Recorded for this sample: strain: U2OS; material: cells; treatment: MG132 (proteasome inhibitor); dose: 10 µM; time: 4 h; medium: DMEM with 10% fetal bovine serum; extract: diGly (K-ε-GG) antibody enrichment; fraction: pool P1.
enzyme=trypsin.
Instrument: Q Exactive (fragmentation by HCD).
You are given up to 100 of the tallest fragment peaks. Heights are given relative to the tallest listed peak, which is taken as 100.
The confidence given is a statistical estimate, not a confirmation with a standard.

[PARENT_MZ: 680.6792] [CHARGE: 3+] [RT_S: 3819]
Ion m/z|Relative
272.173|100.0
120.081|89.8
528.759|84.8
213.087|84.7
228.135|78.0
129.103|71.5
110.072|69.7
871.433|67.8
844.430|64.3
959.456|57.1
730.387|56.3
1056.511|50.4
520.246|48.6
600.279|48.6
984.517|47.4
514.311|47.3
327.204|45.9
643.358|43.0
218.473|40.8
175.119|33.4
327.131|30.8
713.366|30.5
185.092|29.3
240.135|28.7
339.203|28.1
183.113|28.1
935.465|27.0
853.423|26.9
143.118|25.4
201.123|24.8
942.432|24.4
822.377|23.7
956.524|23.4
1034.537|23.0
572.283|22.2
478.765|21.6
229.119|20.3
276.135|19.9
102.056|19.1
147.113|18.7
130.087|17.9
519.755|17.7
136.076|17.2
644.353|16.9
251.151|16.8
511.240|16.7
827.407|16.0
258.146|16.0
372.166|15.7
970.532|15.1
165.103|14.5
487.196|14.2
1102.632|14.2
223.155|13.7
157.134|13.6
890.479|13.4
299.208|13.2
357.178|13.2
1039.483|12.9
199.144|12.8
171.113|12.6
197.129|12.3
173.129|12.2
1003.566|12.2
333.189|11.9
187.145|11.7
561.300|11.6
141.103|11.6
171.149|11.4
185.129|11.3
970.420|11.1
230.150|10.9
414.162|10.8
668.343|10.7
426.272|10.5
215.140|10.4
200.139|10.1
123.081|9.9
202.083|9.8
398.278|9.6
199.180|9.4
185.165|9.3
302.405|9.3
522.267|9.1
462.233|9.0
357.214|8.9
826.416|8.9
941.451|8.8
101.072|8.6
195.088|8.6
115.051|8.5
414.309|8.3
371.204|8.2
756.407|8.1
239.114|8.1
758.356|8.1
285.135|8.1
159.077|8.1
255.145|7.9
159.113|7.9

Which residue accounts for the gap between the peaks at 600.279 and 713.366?
The spacing comes out at 113.087. That corresponds to leucine or isoleucine (L/I), residue mass 113.084.

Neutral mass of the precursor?
That works out to 2039.016 Da: (m/z − 1.00728) × 3.

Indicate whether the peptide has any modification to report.
Yes, the following: a diglycine remnant of ubiquitin on K15.

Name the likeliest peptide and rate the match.
IDSFHITGLPDNSEK[GG]PR
Estimated confidence: 0.99

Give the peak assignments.
m/z 102.056: immonium E
m/z 110.072: immonium H
m/z 120.081: immonium F
m/z 143.118: int GL-CO
m/z 159.077: int TG
m/z 171.113: int GL
m/z 175.119: y1
m/z 185.092: int PD-CO
m/z 187.145: int IT-CO
m/z 197.129: int IT-H2O
m/z 201.123: a2
m/z 202.083: int NS
m/z 213.087: int PD
m/z 215.140: int IT
m/z 223.155: int HI-CO
m/z 229.119: b2
m/z 251.151: int HI
m/z 255.145: y2-NH3
m/z 272.173: y2
m/z 285.135: int FH
m/z 327.131: int PDN
m/z 372.166: int SFH
m/z 414.162: int PDNS
m/z 487.196: int DSFH
m/z 514.311: y3
m/z 519.755: y8-H2O(2+)
m/z 520.246: y8-NH3(2+)
m/z 528.759: y8(2+)
m/z 572.283: a5
m/z 600.279: b5
m/z 643.358: y4
m/z 713.366: b6
m/z 730.387: y5
m/z 826.416: y6-H2O
m/z 827.407: y6-NH3
m/z 844.430: y6
m/z 853.423: b8-H2O
m/z 871.433: b8
m/z 941.451: y7-H2O
m/z 942.432: y7-NH3
m/z 956.524: a9
m/z 959.456: y7
m/z 984.517: b9
m/z 1039.483: y8-NH3
m/z 1056.511: y8